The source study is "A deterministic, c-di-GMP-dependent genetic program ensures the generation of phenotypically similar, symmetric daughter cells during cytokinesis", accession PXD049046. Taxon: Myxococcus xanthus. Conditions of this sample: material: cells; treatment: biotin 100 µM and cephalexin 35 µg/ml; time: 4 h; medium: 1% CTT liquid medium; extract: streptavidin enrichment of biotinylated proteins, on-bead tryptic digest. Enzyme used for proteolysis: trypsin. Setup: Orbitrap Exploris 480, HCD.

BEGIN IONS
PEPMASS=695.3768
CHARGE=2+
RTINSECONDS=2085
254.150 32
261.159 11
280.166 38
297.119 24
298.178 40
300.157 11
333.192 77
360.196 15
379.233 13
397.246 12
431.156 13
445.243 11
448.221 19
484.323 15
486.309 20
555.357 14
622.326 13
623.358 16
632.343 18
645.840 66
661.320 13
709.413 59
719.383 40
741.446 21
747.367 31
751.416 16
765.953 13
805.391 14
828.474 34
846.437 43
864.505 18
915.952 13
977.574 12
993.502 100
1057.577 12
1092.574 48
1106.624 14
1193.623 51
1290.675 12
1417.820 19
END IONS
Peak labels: y(2) = 333.192, y(3) = 448.221, y(5) = 632.343, y(6) = 747.367, y(7) = 846.437, y(8) = 993.502, y(9) = 1092.574, y(10) = 1193.623, y(11) = 1290.675, y(11)++ = 645.840, b(3) = 298.178, b(4) = 397.246, b(3)-H2O = 280.166, b(4)-H2O = 379.233, internal-DAL = 300.157, internal-PTVF = 445.243
Putative peptide: VPTVFVDALDWK - 99%
PTMs: none; Elemental formula: C67H100N14O18; Monoisotopic mass: 1388.7340 Da; Matched intensity: 56%; Bonds covered: 9 of 11; Protein: Non-ribosomal peptide synthetase (mchB, Q1D517); Protein positions: 619-630; Observed mass: 1388.739 Da; Order taken from the database: A8-L9, W11-K12